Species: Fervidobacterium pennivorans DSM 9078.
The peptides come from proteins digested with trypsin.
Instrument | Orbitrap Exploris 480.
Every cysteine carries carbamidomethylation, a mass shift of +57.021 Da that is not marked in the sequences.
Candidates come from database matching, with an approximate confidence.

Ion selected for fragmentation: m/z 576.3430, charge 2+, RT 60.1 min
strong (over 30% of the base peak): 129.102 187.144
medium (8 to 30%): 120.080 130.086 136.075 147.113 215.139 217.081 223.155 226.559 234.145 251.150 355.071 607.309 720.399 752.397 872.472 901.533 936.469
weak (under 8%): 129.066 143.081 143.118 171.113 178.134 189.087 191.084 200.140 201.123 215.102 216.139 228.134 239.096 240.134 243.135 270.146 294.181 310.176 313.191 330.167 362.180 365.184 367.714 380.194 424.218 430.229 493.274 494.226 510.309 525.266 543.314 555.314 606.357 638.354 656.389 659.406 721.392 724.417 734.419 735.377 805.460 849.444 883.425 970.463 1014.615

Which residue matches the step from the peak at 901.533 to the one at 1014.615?
A gap of 113.082 fits leucine or isoleucine (L/I), residue mass 113.084.

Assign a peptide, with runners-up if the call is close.
HLEILQALSK [very high]

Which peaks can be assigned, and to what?
m/z 129.102: y1-H2O
m/z 130.086: y1-NH3
m/z 147.113: y1
m/z 223.155: a2
m/z 234.145: y2
m/z 251.150: b2
m/z 362.180: b3-H2O
m/z 367.714: b6^2+
m/z 380.194: b3
m/z 493.274: b4
m/z 606.357: b5
m/z 659.406: y6
m/z 734.419: b6
m/z 805.460: b7
m/z 901.533: y8
m/z 1014.615: y9
Probable co-eluting peptide: TLSEIIEM(+15.99)AK, 2+, precursor 575.80. Ions: b2 215.139, y3 365.184, y4 494.226, y5 607.309, y6 720.399, y7 849.444, y8 936.469